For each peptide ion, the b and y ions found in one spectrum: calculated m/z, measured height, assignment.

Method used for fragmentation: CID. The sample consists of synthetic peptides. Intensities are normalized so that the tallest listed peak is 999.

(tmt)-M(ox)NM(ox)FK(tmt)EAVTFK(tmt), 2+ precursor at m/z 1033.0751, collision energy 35
```
1689.875:274 b10
1688.945:97 y10
1574.902:97 y9
1542.806:177 b9
1441.758:435 b8
1427.866:81 y8
1342.690:97 b7
1280.798:177 y7
1271.653:419 b6
1142.610:81 b5
923.540:741 y6
844.976:338 y10(2+)
794.497:677 y5
787.954:48 y9(2+)
785.352:81 b4
771.907:145 b9(2+)
723.460:193 y4
721.383:177 b8(2+)
714.437:64 y8(2+)
671.849:16 b7(2+)
640.903:97 y7(2+)
638.284:32 b3
624.392:999 y3
523.344:451 y2
491.249:48 b2
377.206:97 b1
376.276:419 y1
```

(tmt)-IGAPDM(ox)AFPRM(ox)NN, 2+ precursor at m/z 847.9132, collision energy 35
```
1352.572:148 y12
1224.514:222 y10
1048.533:296 b8
1012.434:407 y8
901.465:74 b7
830.428:333 b6
794.361:74 y6
781.886:222 b12(2+)
683.393:999 b5
651.347:74 b10(2+)
648.279:37 y11(2+)
647.293:148 y5
612.760:37 y10(2+)
471.313:333 b3
400.276:111 b2
343.254:111 b1
```

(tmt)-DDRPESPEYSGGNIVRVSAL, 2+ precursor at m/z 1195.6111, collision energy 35
```
1930.998:10 y18
1774.897:120 y17
1677.844:10 y16
1548.802:230 y15
1519.686:20 b12
1462.665:50 b11
1461.770:70 y14
1405.643:10 b10
1318.611:20 b9
1235.674:150 y12
1155.548:140 b8
1130.064:190 b19(2+)
1094.545:20 b18(2+)
1072.611:70 y11
1051.029:30 b17(2+)
1026.505:30 b7
1023.516:999 y19(2+)
1001.495:50 b16(2+)
985.579:30 y10
966.003:579 y18(2+)
929.453:30 b6
928.557:30 y9
923.444:20 b15(2+)
887.952:20 y17(2+)
873.910:30 b14(2+)
871.536:20 y8
842.421:110 b5
817.368:50 b13(2+)
757.493:20 y7
713.378:10 b4
644.409:20 y6
616.325:40 b3
460.224:50 b2
345.197:20 b1
```

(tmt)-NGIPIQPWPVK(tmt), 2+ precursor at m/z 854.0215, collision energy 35
```
1363.830:30 y10
1331.767:90 b10
1306.808:70 y9
1193.724:999 y8
1135.646:150 b8
1096.672:10 y7
983.588:30 y6
949.567:10 b7
855.529:30 y5
758.476:90 y4
724.456:170 b5
653.908:80 y9(2+)
611.371:20 b4
597.366:20 y8(2+)
572.397:539 y3
514.319:709 b3
492.297:20 y6(2+)
475.344:30 y2
401.235:360 b2
376.276:270 y1
344.213:100 b1
```

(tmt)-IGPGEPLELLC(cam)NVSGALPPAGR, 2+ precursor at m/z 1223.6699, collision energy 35
```
1950.011:689 y19
1892.990:60 y18
1836.973:210 b16
1765.936:80 b15
1763.947:949 y17
1666.895:80 y16
1621.882:130 b13
1553.810:180 y15
1522.814:40 b12
1424.768:350 y14
1408.771:120 b11
1311.684:160 y13
1248.740:250 b10
1198.600:400 y12
1135.656:240 b9
1052.546:160 y21(2+)
1038.569:240 y11
1024.036:100 y20(2+)
1022.572:370 b8
975.509:20 y19(2+)
924.526:130 y10
893.529:140 b7
882.477:40 y17(2+)
825.458:260 y9
780.445:30 b6
738.426:150 y8
683.393:609 b5
681.404:90 y7
656.346:30 y13(2+)
610.367:90 y6
599.803:10 y12(2+)
554.350:140 b4
519.788:10 y11(2+)
497.283:999 y5
400.230:150 y4
343.254:40 b1
```

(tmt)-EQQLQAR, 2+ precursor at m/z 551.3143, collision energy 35
```
927.510:529 b6
856.473:759 b5
743.416:619 y6
728.414:719 b4
615.330:999 b3
487.271:470 b2
374.215:70 y3
372.212:10 y6(2+)
359.213:390 b1
246.156:90 y2
244.153:10 y4(2+)
175.119:220 y1
```